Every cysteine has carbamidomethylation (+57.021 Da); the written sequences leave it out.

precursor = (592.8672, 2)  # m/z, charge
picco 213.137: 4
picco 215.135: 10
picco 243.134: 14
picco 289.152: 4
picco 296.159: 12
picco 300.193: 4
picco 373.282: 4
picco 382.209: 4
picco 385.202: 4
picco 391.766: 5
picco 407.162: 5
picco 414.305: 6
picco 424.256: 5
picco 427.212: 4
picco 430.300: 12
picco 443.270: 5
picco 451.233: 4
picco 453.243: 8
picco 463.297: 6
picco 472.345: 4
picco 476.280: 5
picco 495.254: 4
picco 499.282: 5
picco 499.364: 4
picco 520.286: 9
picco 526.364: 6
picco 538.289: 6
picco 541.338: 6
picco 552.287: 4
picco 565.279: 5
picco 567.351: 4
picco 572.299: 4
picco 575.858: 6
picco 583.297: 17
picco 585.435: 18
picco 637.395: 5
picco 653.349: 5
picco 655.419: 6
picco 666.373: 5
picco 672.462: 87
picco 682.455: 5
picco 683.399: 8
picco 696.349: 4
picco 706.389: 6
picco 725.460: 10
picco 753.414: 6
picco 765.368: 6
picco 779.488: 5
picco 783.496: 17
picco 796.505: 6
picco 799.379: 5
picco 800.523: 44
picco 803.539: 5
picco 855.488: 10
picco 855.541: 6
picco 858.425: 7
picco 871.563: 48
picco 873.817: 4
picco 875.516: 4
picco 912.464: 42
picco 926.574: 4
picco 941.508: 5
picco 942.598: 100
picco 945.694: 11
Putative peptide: EIAAQSLVLLK
Probability correct: 0.99
Backbone bonds with an ion: 7 of 10 | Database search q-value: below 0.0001 | From protein: Periplasmic beta-glucosidase (SAMN05444388_10454, A0A1M5M5I3) | Protein positions: 387-397 | Measured neutral mass: 1183.720 Da | Residues whose order the peaks leave open: E1-I2, L9-K11
Annotated peaks: y3 373.28, y4 472.35, y5 585.44, y6 672.46, y7 800.52, y8 871.56, y9 942.60, b2 243.13, b4 385.20, y7-NH3 783.50, y7-H2O(2+) 391.77, y9-NH3(2+) 463.30, b3-H2O 296.16, b5-H2O 495.25, b7-NH3 696.35, a2 215.14, int(SLV) 300.19

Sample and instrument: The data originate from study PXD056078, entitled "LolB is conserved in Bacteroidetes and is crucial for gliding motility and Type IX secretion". Origin (species): Flavobacterium johnsoniae. Cleavage enzyme: trypsin. Which instrument? timsTOF Pro.